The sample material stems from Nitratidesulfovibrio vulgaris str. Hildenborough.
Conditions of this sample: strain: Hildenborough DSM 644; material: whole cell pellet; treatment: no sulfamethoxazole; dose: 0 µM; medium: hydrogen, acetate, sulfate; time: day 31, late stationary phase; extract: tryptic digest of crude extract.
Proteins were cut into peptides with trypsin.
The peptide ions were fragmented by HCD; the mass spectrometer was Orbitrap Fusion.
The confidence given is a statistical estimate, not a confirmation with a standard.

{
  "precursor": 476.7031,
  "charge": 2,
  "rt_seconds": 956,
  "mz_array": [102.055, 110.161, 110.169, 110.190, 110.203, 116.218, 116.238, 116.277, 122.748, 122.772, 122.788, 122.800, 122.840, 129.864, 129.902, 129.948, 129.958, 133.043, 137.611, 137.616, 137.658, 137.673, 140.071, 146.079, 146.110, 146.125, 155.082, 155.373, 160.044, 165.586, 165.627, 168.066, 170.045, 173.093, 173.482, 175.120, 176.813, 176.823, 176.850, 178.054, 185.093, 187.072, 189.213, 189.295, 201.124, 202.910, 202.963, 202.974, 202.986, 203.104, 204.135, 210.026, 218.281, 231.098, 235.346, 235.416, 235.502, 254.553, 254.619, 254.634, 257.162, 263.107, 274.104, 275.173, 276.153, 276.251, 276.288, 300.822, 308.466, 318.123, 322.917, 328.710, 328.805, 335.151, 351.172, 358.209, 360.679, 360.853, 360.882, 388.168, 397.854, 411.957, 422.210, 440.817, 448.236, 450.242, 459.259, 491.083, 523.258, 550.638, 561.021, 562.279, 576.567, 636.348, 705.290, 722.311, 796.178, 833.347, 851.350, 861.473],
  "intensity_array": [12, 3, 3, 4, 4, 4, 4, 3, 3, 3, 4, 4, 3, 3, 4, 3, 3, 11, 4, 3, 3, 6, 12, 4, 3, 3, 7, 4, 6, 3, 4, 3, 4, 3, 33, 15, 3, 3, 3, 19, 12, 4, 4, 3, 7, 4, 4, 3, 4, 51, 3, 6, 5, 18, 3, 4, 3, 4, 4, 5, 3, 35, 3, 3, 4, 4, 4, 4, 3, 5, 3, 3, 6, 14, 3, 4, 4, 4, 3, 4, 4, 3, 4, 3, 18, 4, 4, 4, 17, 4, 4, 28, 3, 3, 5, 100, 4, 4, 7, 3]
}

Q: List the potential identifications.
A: TEC(cam)NLC(cam)R
Est. probability: 0.99

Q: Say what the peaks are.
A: 175.120 -> y1+ +R, 335.151 -> y2+ +C(cam), 448.236 -> y3+ +L, 562.279 -> y4+ +N, 722.311 -> y5+ +C(cam), 851.350 -> y6+ +E, 231.098 -> b2+ +TE, 318.123 -> y2-NH3+, 705.290 -> y5-NH3+, 833.347 -> y6-H2O+, 203.104 -> a2+, 388.168 -> internal C(cam)NL, 102.055 -> immonium E, 133.043 -> immonium C(cam)